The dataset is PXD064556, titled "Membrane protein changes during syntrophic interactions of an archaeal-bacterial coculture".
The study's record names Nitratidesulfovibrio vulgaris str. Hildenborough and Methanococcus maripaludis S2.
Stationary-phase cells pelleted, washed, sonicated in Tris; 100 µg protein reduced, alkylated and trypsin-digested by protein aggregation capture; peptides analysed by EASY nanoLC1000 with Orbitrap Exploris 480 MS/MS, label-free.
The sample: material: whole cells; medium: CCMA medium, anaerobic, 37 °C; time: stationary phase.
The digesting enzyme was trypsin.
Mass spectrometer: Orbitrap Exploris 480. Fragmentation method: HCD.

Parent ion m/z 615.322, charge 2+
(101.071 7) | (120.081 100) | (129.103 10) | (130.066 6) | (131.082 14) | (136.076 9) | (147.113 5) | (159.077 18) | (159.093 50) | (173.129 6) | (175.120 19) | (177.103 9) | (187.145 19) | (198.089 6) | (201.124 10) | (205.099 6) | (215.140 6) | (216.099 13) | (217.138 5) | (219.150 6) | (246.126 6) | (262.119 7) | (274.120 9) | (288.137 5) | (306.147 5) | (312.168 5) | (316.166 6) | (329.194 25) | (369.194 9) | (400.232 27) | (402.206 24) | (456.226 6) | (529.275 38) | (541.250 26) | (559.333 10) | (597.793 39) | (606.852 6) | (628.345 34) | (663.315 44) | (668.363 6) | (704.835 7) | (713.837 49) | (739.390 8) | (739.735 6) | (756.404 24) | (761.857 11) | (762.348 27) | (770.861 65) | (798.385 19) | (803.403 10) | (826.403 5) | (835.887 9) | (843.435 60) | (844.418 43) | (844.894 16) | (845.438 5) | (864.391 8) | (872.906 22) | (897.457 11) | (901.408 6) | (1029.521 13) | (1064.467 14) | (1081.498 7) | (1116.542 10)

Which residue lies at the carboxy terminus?
It is arginine (R).

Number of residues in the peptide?
Residue count: 11.

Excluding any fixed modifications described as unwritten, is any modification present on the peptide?
No modification to report.

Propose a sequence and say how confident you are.
LSWSQVEAPGR, probability 0.99

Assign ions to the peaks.
y1 +R at 175.120; y3 +PG at 329.194; y4 +A at 400.232; y5 +E at 529.275; y6 +V at 628.345; y7 +Q at 756.404; y8 +S at 843.435; y9 +W at 1029.521; y10 +S at 1116.542; b2 +LS at 201.124; y3-NH3 at 312.168; y8-NH3 at 826.403; b3-H2O at 369.194; b4-H2O at 456.226; a2 at 173.129; immonium Q at 101.071; immonium W at 159.093
Likely interfering peptide: TGFNTMIYDEDEVRR/3 at m/z 615.96, with b2 at 159.077; b3 at 306.147; y4 at 559.333; y6 at 803.403; y8 at 1081.498